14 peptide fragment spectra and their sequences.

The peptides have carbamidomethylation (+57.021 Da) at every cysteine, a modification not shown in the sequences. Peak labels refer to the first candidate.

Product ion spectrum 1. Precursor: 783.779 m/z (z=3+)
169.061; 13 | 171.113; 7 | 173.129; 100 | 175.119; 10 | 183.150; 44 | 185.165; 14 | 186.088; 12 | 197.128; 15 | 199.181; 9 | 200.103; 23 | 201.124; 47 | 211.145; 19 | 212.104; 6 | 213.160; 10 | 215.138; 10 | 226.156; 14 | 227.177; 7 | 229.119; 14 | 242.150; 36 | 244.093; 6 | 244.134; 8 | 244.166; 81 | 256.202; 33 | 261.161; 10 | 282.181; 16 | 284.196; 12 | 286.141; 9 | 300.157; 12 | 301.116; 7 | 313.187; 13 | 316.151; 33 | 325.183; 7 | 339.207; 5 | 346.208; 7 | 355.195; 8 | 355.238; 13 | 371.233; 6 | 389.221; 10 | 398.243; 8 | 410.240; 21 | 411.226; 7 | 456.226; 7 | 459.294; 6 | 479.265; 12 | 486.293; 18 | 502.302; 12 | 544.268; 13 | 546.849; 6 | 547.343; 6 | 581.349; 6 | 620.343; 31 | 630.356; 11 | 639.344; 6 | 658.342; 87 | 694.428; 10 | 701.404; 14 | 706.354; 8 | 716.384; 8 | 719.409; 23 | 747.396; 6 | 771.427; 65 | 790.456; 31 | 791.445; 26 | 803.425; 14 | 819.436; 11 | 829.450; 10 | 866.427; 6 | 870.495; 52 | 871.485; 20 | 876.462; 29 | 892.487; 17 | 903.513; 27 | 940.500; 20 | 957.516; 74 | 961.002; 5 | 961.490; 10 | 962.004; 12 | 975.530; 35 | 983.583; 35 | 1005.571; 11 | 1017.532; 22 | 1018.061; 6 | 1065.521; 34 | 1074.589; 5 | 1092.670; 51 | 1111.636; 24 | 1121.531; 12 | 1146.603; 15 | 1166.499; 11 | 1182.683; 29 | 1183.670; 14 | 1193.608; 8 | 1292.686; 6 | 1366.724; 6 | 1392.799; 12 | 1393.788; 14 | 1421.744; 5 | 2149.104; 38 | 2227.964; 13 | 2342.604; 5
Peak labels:
| m/z | ion |
|---|---|
| 226.156 | y2-18 |
| 242.150 | b2 |
| 244.166 | y2 |
| 282.181 | internal-PIA |
| 286.141 | internal-LGD |
| 313.187 | internal-IAQ |
| 355.195 | y3-18 |
| 355.238 | b3 |
| 389.221 | internal-QLF |
| 410.240 | internal-QPIA |
| 486.293 | y4 |
| 502.302 | b4 |
| 630.356 | b5 |
| 658.342 | y6 |
| 701.404 | b6 |
| 771.427 | y7 |
| 829.450 | b7 |
| 870.495 | y8 |
| 940.500 | b8-17 |
| 957.516 | b8 |
| 983.583 | y9 |
| 1111.636 | y10 |
| 1182.683 | y11 |
| 1392.799 | y13 |
Candidate: LQLFQAQQPIAQIVLGDLEPK, 0.99

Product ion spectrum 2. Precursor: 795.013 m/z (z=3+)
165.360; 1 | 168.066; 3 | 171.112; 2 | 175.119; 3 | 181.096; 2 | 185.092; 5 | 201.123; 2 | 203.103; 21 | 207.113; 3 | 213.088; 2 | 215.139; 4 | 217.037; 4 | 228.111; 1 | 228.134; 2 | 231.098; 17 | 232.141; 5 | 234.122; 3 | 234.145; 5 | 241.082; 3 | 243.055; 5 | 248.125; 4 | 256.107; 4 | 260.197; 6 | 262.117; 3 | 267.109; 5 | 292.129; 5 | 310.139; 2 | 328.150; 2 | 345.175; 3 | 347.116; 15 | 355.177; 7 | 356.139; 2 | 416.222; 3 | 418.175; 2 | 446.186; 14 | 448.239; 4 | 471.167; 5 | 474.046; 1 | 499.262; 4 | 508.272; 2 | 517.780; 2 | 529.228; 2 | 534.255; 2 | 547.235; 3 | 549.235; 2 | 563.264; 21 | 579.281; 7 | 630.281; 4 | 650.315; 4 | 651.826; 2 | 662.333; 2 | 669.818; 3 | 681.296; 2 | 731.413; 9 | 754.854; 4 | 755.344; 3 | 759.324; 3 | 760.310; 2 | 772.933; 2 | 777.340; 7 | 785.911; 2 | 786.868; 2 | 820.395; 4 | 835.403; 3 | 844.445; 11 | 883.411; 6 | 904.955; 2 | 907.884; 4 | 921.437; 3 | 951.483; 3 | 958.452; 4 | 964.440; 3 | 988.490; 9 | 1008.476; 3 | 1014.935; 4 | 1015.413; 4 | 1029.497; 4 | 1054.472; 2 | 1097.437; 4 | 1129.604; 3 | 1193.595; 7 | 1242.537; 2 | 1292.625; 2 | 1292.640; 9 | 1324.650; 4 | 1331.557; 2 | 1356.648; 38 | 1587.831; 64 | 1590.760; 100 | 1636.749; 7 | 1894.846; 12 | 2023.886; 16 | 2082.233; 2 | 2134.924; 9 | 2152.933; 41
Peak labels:
| m/z | ion |
|---|---|
| 203.103 | a2 |
| 213.088 | b2-18 |
| 231.098 | b2 |
| 234.145 | y2 |
| 345.175 | y3-18 |
| 471.167 | b4-18 |
| 754.854 | y13^2 |
| 835.403 | y7 |
| 883.411 | y15^2 |
| 964.440 | y8 |
| 1292.640 | y11 |
| 1636.749 | y14 |
| 1894.846 | y16 |
| 2023.886 | y17 |
| 2134.924 | y18-18 |
| 2152.933 | y18 |
Candidate: TEEEEEQTDRTAEEELTESK, 0.99

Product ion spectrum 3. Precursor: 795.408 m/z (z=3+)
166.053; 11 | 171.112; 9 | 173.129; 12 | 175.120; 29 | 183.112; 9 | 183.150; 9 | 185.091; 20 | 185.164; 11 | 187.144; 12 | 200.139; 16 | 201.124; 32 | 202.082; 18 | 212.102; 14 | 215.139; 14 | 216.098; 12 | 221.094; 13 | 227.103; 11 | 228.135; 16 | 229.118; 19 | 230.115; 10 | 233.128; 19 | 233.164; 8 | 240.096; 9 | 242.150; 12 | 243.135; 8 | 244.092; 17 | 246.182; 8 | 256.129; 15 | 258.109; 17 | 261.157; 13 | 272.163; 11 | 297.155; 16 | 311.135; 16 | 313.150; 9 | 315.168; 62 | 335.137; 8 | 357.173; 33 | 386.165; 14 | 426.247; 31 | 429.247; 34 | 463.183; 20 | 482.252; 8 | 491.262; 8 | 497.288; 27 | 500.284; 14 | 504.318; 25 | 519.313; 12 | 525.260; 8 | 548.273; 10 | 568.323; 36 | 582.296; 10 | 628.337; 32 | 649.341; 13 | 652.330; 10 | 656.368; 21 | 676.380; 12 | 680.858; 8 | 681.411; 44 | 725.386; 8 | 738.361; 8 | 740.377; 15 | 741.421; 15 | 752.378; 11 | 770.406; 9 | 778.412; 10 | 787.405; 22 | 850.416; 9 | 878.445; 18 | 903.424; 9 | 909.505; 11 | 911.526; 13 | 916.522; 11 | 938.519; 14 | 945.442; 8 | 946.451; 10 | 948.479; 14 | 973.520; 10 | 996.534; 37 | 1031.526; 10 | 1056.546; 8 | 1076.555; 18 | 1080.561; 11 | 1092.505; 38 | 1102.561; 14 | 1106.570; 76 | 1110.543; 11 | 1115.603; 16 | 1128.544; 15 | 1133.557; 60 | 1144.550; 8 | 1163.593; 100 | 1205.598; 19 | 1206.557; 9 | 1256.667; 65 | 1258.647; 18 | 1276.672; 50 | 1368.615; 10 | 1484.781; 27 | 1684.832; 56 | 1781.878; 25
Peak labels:
| m/z | ion |
|---|---|
| 175.120 | y1 |
| 240.096 | b2-17 |
| 311.135 | b3-17 |
| 426.247 | y4 |
| 497.288 | y5 |
| 568.323 | y6 |
| 652.330 | b6-17 |
| 681.411 | y7 |
| 770.406 | b7 |
| 909.505 | y9 |
| 996.534 | y10 |
| 1110.543 | b10-18 |
| 1128.544 | b10 |
| 1256.667 | y12 |
Candidate: QQAIDLTQTEPYSDIIAAPGPR, 0.90

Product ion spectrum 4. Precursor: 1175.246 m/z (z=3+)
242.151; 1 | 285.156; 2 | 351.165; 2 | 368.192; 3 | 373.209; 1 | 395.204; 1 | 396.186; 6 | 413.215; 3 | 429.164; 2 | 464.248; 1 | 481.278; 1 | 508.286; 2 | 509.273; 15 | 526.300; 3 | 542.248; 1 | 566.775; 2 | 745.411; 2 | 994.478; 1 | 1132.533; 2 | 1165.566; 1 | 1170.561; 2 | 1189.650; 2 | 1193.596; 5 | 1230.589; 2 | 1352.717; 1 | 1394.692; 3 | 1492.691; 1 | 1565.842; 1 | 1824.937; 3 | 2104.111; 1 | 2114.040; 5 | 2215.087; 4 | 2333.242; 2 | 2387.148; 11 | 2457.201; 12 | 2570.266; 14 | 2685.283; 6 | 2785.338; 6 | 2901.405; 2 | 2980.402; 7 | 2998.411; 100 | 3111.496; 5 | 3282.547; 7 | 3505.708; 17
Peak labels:
| m/z | ion |
|---|---|
| 242.151 | b2 |
| 285.156 | internal-LGN |
| 373.209 | y6^2 |
| 395.204 | b4-18 |
| 396.186 | b4-17 |
| 413.215 | b4 |
| 429.164 | internal-PDTD |
| 508.286 | b5-18 |
| 509.273 | b5-17 |
| 526.300 | b5 |
| 542.248 | internal-PDTDL |
| 566.775 | y9^2 |
| 745.411 | y6 |
| 1132.533 | y9 |
| 1193.596 | y21^2 |
| 2114.040 | y18 |
| 2215.087 | y19 |
| 2457.201 | y22 |
| 2570.266 | y23 |
| 2685.283 | y24 |
| 2901.405 | y26 |
| 2980.402 | y27-18 |
| 2998.411 | y27 |
| 3111.496 | y28 |
| 3282.547 | y30 |
Candidate: QLGNLPDTDLAGNTPLELTAEIDEEEGPRPYR, 0.90

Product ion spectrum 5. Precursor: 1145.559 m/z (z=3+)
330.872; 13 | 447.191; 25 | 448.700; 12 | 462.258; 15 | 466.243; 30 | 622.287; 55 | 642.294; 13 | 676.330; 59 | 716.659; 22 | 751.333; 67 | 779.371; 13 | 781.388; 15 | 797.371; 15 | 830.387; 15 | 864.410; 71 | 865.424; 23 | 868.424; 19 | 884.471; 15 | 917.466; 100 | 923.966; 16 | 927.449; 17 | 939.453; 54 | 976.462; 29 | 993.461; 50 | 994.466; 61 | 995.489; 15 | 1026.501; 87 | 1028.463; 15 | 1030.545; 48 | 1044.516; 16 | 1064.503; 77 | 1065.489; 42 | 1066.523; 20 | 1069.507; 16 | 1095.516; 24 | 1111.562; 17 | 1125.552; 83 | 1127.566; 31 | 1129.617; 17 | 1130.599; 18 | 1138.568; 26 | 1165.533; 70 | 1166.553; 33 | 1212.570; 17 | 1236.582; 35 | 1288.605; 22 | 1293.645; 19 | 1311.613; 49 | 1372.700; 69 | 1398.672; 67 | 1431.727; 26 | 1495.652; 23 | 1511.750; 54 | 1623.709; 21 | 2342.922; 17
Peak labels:
| m/z | ion |
|---|---|
| 466.243 | y4 |
| 781.388 | y7 |
| 868.424 | y8 |
| 927.449 | b9-18 |
| 939.453 | y9 |
| 1026.501 | y10 |
| 1125.552 | y11 |
| 1236.582 | y23-18^2 |
| 1288.605 | b12 |
| 1293.645 | y12-18 |
| 1311.613 | y12 |
| 1398.672 | y13 |
| 1511.750 | y14 |
Candidate: QVVDTSESVTEITSNSFVISWVSASDTVSGFR, 0.90

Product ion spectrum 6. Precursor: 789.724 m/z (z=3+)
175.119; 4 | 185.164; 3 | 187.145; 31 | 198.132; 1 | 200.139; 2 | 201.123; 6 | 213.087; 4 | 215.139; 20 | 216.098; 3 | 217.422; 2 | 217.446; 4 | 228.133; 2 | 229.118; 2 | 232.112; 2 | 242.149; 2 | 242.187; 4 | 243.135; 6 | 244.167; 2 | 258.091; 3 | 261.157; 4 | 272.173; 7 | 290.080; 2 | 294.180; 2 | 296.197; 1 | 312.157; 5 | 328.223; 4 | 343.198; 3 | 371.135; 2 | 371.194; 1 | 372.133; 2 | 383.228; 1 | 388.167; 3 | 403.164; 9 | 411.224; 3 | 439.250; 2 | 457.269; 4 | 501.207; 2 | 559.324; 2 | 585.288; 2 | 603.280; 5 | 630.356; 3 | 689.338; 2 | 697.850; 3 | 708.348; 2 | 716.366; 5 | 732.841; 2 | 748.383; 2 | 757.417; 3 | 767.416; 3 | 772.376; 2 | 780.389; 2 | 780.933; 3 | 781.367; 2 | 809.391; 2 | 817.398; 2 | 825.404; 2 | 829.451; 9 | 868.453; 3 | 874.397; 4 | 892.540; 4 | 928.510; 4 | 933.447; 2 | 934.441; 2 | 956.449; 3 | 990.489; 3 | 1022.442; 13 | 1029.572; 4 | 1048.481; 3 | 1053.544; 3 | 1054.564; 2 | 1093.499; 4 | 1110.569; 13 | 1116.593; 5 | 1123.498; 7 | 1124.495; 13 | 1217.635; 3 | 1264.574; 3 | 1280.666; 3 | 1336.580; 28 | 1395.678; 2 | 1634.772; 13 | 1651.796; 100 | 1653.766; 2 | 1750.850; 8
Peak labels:
| m/z | ion |
|---|---|
| 187.145 | a2 |
| 215.139 | b2 |
| 228.133 | internal-GLG |
| 242.149 | internal-LQ |
| 243.135 | y4-17^2 |
| 258.091 | internal-PC |
| 261.157 | y2 |
| 290.080 | internal-EC |
| 328.223 | b3 |
| 372.133 | internal-PCN |
| 403.164 | internal-LEC |
| 439.250 | b4-18 |
| 457.269 | b4 |
| 559.324 | y5 |
| 630.356 | y6 |
| 689.338 | y14-17^2 |
| 697.850 | y14^2 |
| 716.366 | b6 |
| 767.416 | y7 |
| 817.398 | y16-18^2 |
| 868.453 | y8 |
| 933.447 | b18^2 |
| 1053.544 | y10 |
| 1110.569 | y11 |
| 1280.666 | y13 |
| 1634.772 | y16-17 |
| 1651.796 | y16 |
| 1750.850 | y17 |
Candidate: TILECVPCNGLGGQTHAGLQNK, 0.99

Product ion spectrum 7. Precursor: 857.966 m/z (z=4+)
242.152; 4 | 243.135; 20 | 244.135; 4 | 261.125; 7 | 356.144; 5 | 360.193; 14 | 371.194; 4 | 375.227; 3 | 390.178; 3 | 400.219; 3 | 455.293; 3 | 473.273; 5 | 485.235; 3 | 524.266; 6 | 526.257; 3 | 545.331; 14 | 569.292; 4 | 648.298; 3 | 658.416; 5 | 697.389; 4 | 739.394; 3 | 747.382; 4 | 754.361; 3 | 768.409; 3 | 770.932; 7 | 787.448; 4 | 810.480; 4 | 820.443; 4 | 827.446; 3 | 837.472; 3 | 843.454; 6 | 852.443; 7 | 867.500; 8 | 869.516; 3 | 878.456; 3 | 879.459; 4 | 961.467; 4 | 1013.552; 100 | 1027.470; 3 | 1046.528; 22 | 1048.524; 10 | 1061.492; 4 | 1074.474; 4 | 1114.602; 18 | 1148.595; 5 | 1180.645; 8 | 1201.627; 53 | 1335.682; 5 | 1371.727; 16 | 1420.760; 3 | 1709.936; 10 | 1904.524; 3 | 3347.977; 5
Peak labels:
| m/z | ion |
|---|---|
| 242.152 | internal-IQ |
| 243.135 | b2 |
| 261.125 | internal-YP |
| 356.144 | internal-PEE |
| 360.193 | internal-PYV |
| 371.194 | internal-IQE |
| 375.227 | y3 |
| 473.273 | internal-PYVI |
| 485.235 | b4-18 |
| 545.331 | y5 |
| 569.292 | internal-PTLQE |
| 648.298 | b5-18 |
| 658.416 | y6 |
| 747.382 | b6-18 |
| 787.448 | y7 |
| 878.456 | b7 |
| 1013.552 | y9 |
| 1114.602 | y10 |
| 1201.627 | y11 |
| 1371.727 | y13 |
Candidate: EIYPYVIQELKPTLQELGISTPEELGIDKI, 0.90

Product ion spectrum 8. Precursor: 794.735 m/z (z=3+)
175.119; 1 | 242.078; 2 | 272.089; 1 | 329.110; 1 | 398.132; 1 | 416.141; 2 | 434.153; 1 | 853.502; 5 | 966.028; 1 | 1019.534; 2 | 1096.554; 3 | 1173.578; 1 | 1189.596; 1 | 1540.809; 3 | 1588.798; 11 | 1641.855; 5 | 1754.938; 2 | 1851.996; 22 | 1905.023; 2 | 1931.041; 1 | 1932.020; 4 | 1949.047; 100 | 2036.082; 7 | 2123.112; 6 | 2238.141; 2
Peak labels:
| m/z | ion |
|---|---|
| 175.119 | y1 |
| 242.078 | b3-18 |
| 329.110 | b4-18 |
| 416.141 | b5-18 |
| 434.153 | b5 |
| 853.502 | y7 |
| 966.028 | y18-18^2 |
| 1540.809 | y14 |
| 1641.855 | y15 |
| 1754.938 | y16 |
| 1851.996 | y17 |
| 1931.041 | y18-18 |
| 1932.020 | y18-17 |
| 1949.047 | y18 |
| 2036.082 | y19 |
| 2123.112 | y20 |
| 2238.141 | y21 |
Candidate: GSDSSPPLTGEITTADNITPPRR, 0.90

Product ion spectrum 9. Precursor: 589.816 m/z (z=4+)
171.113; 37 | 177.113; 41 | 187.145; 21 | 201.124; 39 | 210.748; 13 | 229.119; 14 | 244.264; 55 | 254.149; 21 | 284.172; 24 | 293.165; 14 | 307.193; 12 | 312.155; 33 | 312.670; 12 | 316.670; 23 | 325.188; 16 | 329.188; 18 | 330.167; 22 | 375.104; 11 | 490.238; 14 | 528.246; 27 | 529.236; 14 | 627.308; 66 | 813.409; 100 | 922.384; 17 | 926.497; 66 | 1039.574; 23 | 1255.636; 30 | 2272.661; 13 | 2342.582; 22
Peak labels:
| m/z | ion |
|---|---|
| 171.113 | b2 |
| 201.124 | internal-VT |
| 229.119 | internal-ID |
| 254.149 | b3-18 |
| 284.172 | y2 |
| 312.155 | internal-TID-18 |
| 325.188 | b4-18 |
| 330.167 | internal-TID |
| 490.238 | b5 |
| 528.246 | y4 |
| 529.236 | b6-18 |
| 627.308 | y5 |
| 813.409 | y7 |
| 926.497 | y8 |
| 1039.574 | y9 |
| 1255.636 | y11 |
Candidate: AVTAM[Oxidation]GILNTIDTLLSVVEDHK, 0.90

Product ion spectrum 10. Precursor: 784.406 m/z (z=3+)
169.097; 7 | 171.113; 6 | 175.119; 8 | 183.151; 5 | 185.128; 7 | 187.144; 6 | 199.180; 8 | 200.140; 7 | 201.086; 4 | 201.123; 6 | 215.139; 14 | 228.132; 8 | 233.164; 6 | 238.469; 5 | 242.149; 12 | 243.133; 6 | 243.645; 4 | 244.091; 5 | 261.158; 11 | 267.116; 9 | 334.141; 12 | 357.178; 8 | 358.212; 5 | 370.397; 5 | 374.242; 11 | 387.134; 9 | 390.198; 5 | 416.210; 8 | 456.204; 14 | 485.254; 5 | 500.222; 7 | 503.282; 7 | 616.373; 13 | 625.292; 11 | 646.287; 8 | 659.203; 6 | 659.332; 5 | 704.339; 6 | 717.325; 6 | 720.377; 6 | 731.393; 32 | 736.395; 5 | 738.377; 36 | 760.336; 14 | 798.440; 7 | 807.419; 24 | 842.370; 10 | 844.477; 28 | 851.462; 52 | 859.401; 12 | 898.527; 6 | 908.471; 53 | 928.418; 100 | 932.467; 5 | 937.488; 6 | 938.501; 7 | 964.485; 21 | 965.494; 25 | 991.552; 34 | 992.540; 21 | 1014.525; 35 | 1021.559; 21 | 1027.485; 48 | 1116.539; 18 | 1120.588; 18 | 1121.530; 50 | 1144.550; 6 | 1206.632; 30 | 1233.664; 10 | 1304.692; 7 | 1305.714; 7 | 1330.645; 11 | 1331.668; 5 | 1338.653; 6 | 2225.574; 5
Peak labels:
| m/z | ion |
|---|---|
| 200.140 | y2-18 |
| 201.123 | y2-17 |
| 625.292 | b6 |
| 736.395 | y6 |
| 738.377 | b7 |
| 807.419 | y7 |
| 851.462 | b8 |
| 908.471 | y8 |
| 1014.525 | b9 |
| 1021.559 | y9 |
| 1206.632 | y11 |
| 1330.645 | b12 |
Candidate: SGHTLELLYMGQLTAEELFAK, 0.90

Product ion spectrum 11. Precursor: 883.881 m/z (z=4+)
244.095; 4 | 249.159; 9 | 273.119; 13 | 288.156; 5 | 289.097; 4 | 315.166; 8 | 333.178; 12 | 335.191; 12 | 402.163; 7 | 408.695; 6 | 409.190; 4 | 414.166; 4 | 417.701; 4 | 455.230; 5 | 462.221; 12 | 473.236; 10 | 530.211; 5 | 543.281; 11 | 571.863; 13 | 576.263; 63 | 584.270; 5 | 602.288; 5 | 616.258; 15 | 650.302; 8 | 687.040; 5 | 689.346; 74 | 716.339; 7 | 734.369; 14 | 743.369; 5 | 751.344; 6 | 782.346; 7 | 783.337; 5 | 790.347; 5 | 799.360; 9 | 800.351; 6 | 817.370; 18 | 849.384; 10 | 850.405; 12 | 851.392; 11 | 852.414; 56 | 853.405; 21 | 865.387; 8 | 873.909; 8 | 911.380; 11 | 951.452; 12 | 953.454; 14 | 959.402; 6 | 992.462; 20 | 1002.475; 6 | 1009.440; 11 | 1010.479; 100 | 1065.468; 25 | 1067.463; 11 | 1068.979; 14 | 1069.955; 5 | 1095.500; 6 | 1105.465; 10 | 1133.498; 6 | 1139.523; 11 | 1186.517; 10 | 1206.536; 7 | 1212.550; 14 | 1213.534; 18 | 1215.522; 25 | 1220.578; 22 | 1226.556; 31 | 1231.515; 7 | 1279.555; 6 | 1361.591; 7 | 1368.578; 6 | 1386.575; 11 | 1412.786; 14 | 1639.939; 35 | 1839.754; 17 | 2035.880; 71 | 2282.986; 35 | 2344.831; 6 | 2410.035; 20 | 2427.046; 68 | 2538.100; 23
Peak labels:
| m/z | ion |
|---|---|
| 244.095 | internal-EN |
| 273.119 | internal-SGQ |
| 288.156 | b3 |
| 289.097 | internal-CQ |
| 315.166 | y3-18 |
| 333.178 | y3 |
| 402.163 | internal-SGQE |
| 417.701 | y7-18^2 |
| 455.230 | b5-18 |
| 462.221 | y4 |
| 473.236 | b5 |
| 576.263 | y5 |
| 584.270 | b6-18 |
| 602.288 | b6 |
| 689.346 | y6 |
| 799.360 | b8-18 |
| 800.351 | b8-17 |
| 817.370 | b8 |
| 852.414 | y7 |
| 911.380 | y16-18^2 |
| 953.454 | y8 |
| 959.402 | b9-18 |
| 992.462 | y9-18 |
| 1009.440 | y18-18^2 |
| 1010.479 | y9 |
| 1065.468 | b20-17^2 |
| 1068.979 | y19^2 |
| 1105.465 | b10 |
| 1133.498 | y20-18^2 |
| 1139.523 | y10 |
| 1226.556 | y11 |
| 1231.515 | b12-18 |
| 1368.578 | y12-18 |
| 1386.575 | y12 |
| 1839.754 | y16 |
| 2035.880 | y18 |
| 2410.035 | y22-18 |
| 2538.100 | y23-18 |
Candidate: SLSGQENTCQGSFTPVHGCVCSEGTYLNEEGK, 0.99

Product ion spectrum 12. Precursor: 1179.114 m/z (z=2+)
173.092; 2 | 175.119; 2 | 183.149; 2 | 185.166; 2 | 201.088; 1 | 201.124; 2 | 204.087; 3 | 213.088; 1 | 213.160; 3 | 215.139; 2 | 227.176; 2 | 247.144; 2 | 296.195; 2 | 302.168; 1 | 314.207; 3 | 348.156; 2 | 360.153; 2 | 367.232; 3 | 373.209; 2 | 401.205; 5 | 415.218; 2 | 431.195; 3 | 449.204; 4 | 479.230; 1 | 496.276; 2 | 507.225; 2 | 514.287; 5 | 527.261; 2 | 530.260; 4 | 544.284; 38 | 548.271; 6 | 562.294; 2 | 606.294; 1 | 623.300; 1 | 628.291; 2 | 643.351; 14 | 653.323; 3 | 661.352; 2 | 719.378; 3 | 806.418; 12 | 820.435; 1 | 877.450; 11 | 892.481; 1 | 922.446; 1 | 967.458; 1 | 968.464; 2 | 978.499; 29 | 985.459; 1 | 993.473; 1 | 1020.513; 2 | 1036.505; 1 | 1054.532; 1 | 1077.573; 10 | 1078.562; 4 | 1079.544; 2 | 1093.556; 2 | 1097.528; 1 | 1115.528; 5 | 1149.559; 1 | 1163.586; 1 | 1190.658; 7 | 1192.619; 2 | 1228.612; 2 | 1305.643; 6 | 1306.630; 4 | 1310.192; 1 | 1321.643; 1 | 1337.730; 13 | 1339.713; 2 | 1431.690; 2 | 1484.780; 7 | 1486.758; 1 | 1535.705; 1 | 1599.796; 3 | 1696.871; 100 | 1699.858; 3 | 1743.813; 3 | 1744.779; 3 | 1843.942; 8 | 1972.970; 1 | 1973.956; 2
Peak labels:
| m/z | ion |
|---|---|
| 173.092 | internal-TA |
| 175.119 | y1 |
| 185.166 | a2 |
| 201.088 | internal-AE |
| 201.124 | internal-VT |
| 213.088 | internal-PD |
| 213.160 | b2 |
| 215.139 | internal-IT |
| 296.195 | b3-18 |
| 314.207 | b3 |
| 348.156 | internal-AEF |
| 360.153 | internal-FPD |
| 367.232 | b4-18 |
| 415.218 | internal-ITAE |
| 449.204 | internal-TAEF |
| 496.276 | b5-18 |
| 507.225 | internal-FPDF |
| 514.287 | b5 |
| 527.261 | y5-17 |
| 544.284 | y5 |
| 643.351 | y6 |
| 661.352 | b6 |
| 719.378 | internal-PDFFLV |
| 806.418 | y7 |
| 877.450 | y8 |
| 978.499 | y9 |
| 1020.513 | b9 |
| 1077.573 | y10 |
| 1149.559 | b10-18 |
| 1190.658 | y11 |
| 1337.730 | y12 |
| 1484.780 | y13 |
| 1599.796 | y14 |
| 1696.871 | y15 |
| 1843.942 | y16 |
| 1972.970 | y17 |
Candidate: VITAEFPDFFLVTAYVPNASR, 0.99

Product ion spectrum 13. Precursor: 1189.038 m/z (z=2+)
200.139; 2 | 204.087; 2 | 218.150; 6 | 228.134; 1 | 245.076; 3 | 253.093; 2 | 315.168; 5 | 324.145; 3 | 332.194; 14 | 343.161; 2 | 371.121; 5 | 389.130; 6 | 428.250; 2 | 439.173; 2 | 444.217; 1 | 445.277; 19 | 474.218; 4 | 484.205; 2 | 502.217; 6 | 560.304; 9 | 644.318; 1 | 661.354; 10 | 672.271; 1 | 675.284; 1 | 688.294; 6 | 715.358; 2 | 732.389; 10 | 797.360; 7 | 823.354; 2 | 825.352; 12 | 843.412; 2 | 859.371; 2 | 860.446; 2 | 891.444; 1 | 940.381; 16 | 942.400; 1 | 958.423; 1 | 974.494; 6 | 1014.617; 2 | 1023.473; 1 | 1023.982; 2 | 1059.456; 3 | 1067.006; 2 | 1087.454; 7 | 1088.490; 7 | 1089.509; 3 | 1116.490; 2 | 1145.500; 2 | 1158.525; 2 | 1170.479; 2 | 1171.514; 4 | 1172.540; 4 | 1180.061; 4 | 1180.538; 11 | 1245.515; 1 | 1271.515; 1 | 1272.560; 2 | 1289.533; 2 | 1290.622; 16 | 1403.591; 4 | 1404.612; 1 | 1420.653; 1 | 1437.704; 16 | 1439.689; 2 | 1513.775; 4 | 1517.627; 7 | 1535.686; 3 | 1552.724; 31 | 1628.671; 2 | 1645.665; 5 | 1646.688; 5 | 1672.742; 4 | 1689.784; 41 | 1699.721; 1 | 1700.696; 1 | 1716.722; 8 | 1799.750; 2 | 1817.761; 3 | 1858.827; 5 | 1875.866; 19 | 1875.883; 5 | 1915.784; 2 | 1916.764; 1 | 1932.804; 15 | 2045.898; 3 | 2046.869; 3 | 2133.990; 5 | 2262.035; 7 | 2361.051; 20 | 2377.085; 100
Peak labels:
| m/z | ion |
|---|---|
| 200.139 | y2-18 |
| 218.150 | y2 |
| 228.134 | internal-LN |
| 245.076 | b2 |
| 253.093 | internal-HD |
| 315.168 | y3-17 |
| 324.145 | internal-WH |
| 332.194 | y3 |
| 343.161 | internal-DLN |
| 371.121 | b4-18 |
| 389.130 | b4 |
| 428.250 | y4-17 |
| 439.173 | internal-WHD |
| 445.277 | y4 |
| 474.218 | a5 |
| 484.205 | b5-18 |
| 502.217 | b5 |
| 560.304 | y5 |
| 644.318 | y6-17 |
| 661.354 | y6 |
| 688.294 | b6 |
| 715.358 | y7-17 |
| 732.389 | y7 |
| 797.360 | a7 |
| 823.354 | b14^2 |
| 825.352 | b7 |
| 843.412 | y8-17 |
| 860.446 | y8 |
| 940.381 | b8 |
| 974.494 | y9 |
| 1023.473 | y18^2 |
| 1023.982 | y18^2 isotope |
| 1059.456 | a9 |
| 1067.006 | y19^2 |
| 1087.454 | b9 |
| 1170.479 | b10-18 |
| 1172.540 | y11-17 |
| 1180.538 | p-17^2 |
| 1271.515 | b11-18 |
| 1289.533 | b11 |
| 1290.622 | y12 |
| 1403.591 | b12 |
| 1420.653 | y13-17 |
| 1437.704 | y13 |
| 1517.627 | b13 |
| 1535.686 | y14-17 |
| 1552.724 | y14 |
| 1628.671 | b14-17 |
| 1645.665 | b14 |
| 1672.742 | y15-17 |
| 1689.784 | y15 |
| 1699.721 | b15-17 |
| 1716.722 | b15 |
| 1799.750 | b16-18 |
| 1817.761 | b16 |
| 1858.827 | y16-17 |
| 1875.866 | y16 |
| 1915.784 | b17-17 |
| 1932.804 | b17 |
| 2045.898 | b18 |
| 2262.035 | y20 |
| 2377.085 | p |
Candidate: DESGIWHDFTTNNQATDLNAK, 0.99

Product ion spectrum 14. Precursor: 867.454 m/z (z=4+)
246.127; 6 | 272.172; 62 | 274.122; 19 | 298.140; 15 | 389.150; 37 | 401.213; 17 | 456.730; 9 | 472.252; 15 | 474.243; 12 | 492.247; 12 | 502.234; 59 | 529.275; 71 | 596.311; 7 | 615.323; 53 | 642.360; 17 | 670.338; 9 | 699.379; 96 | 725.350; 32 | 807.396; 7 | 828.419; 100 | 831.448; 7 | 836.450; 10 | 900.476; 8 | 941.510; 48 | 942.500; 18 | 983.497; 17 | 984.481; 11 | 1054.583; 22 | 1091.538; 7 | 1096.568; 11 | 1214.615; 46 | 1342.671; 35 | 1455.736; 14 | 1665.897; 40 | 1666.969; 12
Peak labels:
| m/z | ion |
|---|---|
| 246.127 | a2 |
| 272.172 | y2 |
| 274.122 | b2 |
| 298.140 | internal-PEA |
| 389.150 | b3 |
| 401.213 | y3 |
| 472.252 | y4 |
| 502.234 | b4 |
| 529.275 | y5 |
| 615.323 | b5 |
| 642.360 | y6 |
| 699.379 | y7 |
| 828.419 | y8 |
| 941.510 | y9 |
| 983.497 | b9 |
| 1054.583 | y10 |
| 1096.568 | b10 |
| 1214.615 | y11 |
| 1342.671 | y12 |
| 1455.736 | y13 |
| 1665.897 | y15 |
Candidate: ICDLLPEAAINEVYLSPLLQCLIEGLGAEPR, 0.99

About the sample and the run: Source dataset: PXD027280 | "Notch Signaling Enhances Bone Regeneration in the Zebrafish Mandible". Species sampled: Danio rerio. The protease here was trypsin. Instrument | Q Exactive HF. Fragment peaks have been charge-reduced to 1+ wherever their charge could be determined.